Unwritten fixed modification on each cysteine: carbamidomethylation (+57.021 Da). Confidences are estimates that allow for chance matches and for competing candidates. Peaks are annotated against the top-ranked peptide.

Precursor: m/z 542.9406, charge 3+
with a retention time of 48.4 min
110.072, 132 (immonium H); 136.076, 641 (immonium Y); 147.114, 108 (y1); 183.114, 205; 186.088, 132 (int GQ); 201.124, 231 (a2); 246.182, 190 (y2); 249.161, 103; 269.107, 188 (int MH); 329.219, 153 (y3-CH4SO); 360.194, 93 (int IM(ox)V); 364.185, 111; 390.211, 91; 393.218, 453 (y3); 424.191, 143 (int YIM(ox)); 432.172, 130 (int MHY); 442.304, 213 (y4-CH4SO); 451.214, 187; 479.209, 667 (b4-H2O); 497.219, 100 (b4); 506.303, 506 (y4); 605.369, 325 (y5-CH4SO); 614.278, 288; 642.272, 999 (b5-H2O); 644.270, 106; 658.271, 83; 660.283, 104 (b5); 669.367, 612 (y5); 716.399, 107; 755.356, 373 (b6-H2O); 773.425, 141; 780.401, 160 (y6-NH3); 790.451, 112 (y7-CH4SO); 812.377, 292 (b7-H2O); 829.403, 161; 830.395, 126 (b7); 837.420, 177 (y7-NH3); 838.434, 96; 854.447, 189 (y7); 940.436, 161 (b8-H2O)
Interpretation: EVMHYLGQYIM(ox)VK, probability 0.99
Mods: oxidation on M11 | Chemical formula: C74H115N17O20S2 | Calculated monoisotopic mass: 1625.7946 Da | Intensity explained: 82% | Cleavages seen: 9 of 12 | Species: Homo sapiens | Measured neutral mass: 1625.800 Da | Order not fixed by the main ion series: E1-H4

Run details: Derived from Homo sapiens. The digesting enzyme was trypsin. Fragmentation was done with HCD.